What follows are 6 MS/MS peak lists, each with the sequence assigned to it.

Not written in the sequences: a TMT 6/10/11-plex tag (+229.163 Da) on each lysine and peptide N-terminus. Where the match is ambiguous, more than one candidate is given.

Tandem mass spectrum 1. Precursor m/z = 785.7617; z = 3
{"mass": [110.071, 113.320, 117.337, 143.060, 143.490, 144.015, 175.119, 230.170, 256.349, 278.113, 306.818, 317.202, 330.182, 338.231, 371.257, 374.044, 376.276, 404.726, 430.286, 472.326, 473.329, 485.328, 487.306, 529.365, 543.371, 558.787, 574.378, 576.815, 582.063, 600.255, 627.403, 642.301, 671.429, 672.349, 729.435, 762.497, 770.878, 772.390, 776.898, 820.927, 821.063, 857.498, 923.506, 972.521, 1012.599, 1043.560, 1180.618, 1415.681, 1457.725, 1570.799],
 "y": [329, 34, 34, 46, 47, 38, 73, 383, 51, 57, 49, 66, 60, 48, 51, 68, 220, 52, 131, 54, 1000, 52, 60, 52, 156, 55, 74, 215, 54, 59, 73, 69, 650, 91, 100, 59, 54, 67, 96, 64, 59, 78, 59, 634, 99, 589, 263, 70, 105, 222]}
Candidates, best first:
- SLLEGQDAHYNNLPTPK (99%)
Calculated mass: 2354.2636 Da
Precursor neutral mass: 2354.263 Da
Labelled peaks: 376.276: y1 +K, 473.329: y2 +P, 574.378: y3 +T, 671.429: y4 +P, 1012.599: y7 +NNL, 317.202: b1 +S, 430.286: b2 +L, 543.371: b3 +L, 729.435: b5 +EG, 857.498: b6 +Q, 972.521: b7 +D, 1043.560: b8 +A, 1180.618: b9 +H, 672.349: b10(2+) +Y, 1457.725: b11 +N, 278.113: int YN, 110.071: Imm-H, 230.170: tag ion

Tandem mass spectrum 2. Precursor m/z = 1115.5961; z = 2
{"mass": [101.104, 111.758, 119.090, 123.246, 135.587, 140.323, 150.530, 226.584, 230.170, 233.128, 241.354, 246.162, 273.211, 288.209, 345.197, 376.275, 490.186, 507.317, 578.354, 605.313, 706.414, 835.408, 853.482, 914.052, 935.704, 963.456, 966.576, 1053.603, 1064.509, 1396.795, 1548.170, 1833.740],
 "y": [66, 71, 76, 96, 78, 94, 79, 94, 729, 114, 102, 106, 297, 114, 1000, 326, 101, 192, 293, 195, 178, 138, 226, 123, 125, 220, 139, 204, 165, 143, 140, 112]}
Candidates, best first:
- DPYTEQTISLFQAMK (99%)
Calculated mass: 2229.1757 Da
Precursor neutral mass: 2229.178 Da
Labelled peaks: 376.275: y1 +K, 507.317: y2 +M, 578.354: y3 +A, 706.414: y4 +Q, 853.482: y5 +F, 966.576: y6 +L, 1053.603: y7 +S, 345.197: b1 +D, 605.313: b3 +PY, 835.408: b5 +TE, 963.456: b6 +Q, 1064.509: b7 +T, 230.170: tag ion

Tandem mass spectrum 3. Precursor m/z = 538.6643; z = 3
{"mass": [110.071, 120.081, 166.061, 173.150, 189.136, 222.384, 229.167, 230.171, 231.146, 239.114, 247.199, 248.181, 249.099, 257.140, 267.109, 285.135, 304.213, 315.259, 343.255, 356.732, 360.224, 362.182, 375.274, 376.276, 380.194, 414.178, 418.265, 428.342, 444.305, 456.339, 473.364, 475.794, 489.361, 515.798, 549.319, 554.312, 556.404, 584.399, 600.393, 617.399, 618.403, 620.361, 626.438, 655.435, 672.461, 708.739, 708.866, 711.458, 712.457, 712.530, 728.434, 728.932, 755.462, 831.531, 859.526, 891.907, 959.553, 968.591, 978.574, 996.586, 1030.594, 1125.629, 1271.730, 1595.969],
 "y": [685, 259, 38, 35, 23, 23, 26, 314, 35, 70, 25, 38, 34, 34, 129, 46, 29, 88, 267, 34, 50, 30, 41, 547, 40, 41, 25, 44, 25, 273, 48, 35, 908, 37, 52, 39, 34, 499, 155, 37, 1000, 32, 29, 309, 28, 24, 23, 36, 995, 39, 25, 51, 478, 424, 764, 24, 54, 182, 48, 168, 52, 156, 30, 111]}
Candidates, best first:
- LLQAGFHELK (99%)
Calculated mass: 1612.9707 Da
Precursor neutral mass: 1612.971 Da
Labelled peaks: 376.276: y1 +K, 489.361: y2 +L, 618.403: y3 +E, 755.462: y4 +H, 959.553: y6 +GF, 1030.594: y7 +A, 515.798: y7(2+), 1271.730: y9 +LQ, 343.255: b1 +L, 456.339: b2 +L, 584.399: b3 +Q, 655.435: b4 +A, 712.457: b5 +G, 859.526: b6 +F, 996.586: b7 +H, 1125.629: b8 +E, 600.393: y3-H2O, 978.574: b7-H2O, 554.312: b8-H2O(2+), 315.259: a1, 428.342: a2, 556.404: a3, 831.531: a6, 968.591: a7, 239.114: int HE-CO, 249.099: int HE-H2O, 257.140: int FH-CO, 267.109: int HE, 285.135: int FH, 362.182: int HEL-H2O, 380.194: int HEL, 414.178: int FHE, 110.071: Imm-H, 120.081: Imm-F, 230.171: tag ion

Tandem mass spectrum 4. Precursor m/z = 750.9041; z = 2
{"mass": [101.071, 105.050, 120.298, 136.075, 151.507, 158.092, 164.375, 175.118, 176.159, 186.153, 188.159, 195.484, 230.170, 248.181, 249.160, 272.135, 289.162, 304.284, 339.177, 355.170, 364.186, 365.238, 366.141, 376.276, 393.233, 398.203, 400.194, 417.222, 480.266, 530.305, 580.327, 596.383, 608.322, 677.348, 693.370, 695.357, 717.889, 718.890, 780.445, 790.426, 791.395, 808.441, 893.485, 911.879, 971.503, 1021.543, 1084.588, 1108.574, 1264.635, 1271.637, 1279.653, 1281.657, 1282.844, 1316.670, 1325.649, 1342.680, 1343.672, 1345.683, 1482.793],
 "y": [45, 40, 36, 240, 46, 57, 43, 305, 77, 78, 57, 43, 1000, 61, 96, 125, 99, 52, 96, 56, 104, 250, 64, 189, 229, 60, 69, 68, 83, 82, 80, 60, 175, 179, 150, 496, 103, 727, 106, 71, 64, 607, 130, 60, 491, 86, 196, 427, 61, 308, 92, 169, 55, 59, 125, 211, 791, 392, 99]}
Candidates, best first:
- YSQSIYIQNR (99%)
Calculated mass: 1499.7935 Da
Precursor neutral mass: 1499.794 Da
Labelled peaks: 175.118: y1 +R, 289.162: y2 +N, 417.222: y3 +Q, 530.305: y4 +I, 693.370: y5 +Y, 893.485: y7 +SI, 1021.543: y8 +Q, 1108.574: y9 +S, 393.233: b1 +Y, 480.266: b2 +S, 608.322: b3 +Q, 695.357: b4 +S, 808.441: b5 +I, 971.503: b6 +Y, 1084.588: b7 +I, 158.092: y1-NH3, 272.135: y2-NH3, 400.194: y3-NH3, 677.348: b4-H2O, 790.426: b5-H2O, 365.238: a1, 580.327: a3, 780.445: a5, 364.186: int SIY, 101.071: Imm-Q, 136.075: Imm-Y, 230.170: tag ion

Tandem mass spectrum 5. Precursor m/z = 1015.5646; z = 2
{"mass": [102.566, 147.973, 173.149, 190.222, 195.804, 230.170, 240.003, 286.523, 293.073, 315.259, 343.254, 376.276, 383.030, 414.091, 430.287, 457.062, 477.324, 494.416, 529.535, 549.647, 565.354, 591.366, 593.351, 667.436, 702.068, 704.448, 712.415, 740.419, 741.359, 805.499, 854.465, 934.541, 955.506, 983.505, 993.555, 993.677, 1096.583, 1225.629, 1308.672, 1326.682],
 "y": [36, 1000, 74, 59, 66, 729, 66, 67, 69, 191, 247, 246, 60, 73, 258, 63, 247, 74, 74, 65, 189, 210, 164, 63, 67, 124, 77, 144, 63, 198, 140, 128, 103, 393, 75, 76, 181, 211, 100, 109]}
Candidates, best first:
- LSYFNELETINTK (99%)
Calculated mass: 2029.1138 Da
Precursor neutral mass: 2029.115 Da
Labelled peaks: 376.276: y1 +K, 477.324: y2 +T, 591.366: y3 +N, 704.448: y4 +I, 805.499: y5 +T, 934.541: y6 +E, 343.254: b1 +L, 430.287: b2 +S, 593.351: b3 +Y, 740.419: b4 +F, 854.465: b5 +N, 983.505: b6 +E, 1096.583: b7 +L, 1225.629: b8 +E, 1326.682: b9 +T, 1308.672: b9-H2O, 315.259: a1, 565.354: a3, 955.506: a6, 230.170: tag ion

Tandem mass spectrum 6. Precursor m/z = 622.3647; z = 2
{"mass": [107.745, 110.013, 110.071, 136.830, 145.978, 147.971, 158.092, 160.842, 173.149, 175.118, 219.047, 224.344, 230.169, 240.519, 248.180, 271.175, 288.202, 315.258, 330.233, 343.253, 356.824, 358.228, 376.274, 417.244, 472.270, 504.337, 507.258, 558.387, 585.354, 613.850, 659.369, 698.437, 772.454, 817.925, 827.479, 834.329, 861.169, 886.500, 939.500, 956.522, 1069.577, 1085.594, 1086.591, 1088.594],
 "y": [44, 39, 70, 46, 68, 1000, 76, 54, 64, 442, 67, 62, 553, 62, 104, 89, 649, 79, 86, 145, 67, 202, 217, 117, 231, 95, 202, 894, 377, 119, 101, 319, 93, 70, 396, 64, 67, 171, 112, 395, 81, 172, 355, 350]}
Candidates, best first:
- QNLIEELR (99%)
Calculated mass: 1242.7135 Da
Precursor neutral mass: 1242.715 Da
Labelled peaks: 175.118: y1 +R, 288.202: y2 +L, 417.244: y3 +E, 659.369: y5 +IE, 772.454: y6 +L, 886.500: y7 +N, 358.228: b1 +Q, 472.270: b2 +N, 585.354: b3 +L, 698.437: b4 +I, 827.479: b5 +E, 956.522: b6 +E, 158.092: y1-NH3, 271.175: y2-NH3, 939.500: b6-NH3, 330.233: a1, 613.850: precursor-NH3(2+), 230.169: tag ion

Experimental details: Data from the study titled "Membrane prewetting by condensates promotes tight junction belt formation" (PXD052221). Sampled organism(s): Canis lupus familiaris. APEX2 biotin-phenol labelling, SP3 digestion with trypsin, TMT10plex labelling, high-pH fractionation into 6 fractions, nanoLC on Orbitrap Fusion Lumos, data-dependent acquisition. The enzyme used for digestion was trypsin. The measurements were made on Orbitrap Fusion Lumos.